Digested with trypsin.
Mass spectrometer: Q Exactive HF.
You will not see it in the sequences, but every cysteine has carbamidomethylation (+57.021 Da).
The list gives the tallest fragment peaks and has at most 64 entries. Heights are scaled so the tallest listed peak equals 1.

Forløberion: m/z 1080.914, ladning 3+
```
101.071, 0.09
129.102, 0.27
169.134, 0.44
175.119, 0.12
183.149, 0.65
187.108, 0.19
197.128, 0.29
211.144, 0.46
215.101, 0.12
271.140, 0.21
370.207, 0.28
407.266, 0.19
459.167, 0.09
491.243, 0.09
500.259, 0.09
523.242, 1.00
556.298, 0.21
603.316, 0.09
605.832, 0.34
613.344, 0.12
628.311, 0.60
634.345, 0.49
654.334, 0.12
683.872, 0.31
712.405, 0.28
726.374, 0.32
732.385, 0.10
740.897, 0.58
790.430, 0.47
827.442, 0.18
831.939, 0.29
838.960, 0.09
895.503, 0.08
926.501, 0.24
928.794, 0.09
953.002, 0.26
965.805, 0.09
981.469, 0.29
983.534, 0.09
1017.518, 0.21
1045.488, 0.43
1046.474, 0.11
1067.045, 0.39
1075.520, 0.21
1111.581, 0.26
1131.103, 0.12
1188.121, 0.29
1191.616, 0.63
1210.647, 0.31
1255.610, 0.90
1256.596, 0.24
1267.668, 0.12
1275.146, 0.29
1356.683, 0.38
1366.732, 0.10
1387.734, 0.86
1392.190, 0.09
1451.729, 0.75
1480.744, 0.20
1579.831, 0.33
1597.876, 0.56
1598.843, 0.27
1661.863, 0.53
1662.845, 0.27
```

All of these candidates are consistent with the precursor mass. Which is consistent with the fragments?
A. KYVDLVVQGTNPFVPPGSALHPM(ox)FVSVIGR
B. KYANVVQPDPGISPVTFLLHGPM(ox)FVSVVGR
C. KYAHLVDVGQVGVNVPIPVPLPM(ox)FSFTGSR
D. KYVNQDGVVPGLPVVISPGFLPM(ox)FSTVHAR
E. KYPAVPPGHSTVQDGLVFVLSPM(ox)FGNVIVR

KYAHLVDVGQVGVNVPIPVPLPM(ox)FSFTGSR, labeled C. Count of matched b and y ions: 1 for A, 1 for B, 28 for C, 1 for D and 1 for E.

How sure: 99%
Labelled peaks:
- 101.071: imm(Q)
- 169.134: internal VP-CO
- 175.119: y1
- 183.149: internal PI-CO
- 187.108: internal VD-CO
- 197.128: internal VP
- 211.144: internal PI
- 215.101: internal VD
- 271.140: internal GVN
- 370.207: internal VGVN
- 407.266: internal VPIP
- 491.243: y9-CH4SO++
- 500.259: b4
- 523.242: y9++
- 556.298: b10++
- 605.832: b11++
- 613.344: b5
- 628.311: y11++
- 634.345: b12++
- 654.334: y6
- 683.872: b13++
- 712.405: b6
- 726.374: y13++
- 732.385: b14-NH3++
- 740.897: b14++
- 790.430: b15++
- 827.442: b7
- 838.960: b16++
- 895.503: b17++
- 926.501: b8
- 983.534: b9
- 1045.488: y9
- 1111.581: b10
- 1191.616: y11-CH4SO
- 1210.647: b11
- 1255.610: y11
- 1267.668: b12
- 1366.732: b13
- 1387.734: y13-CH4SO
- 1451.729: y13
- 1579.831: b15
- 1597.876: y15-CH4SO
- 1661.863: y15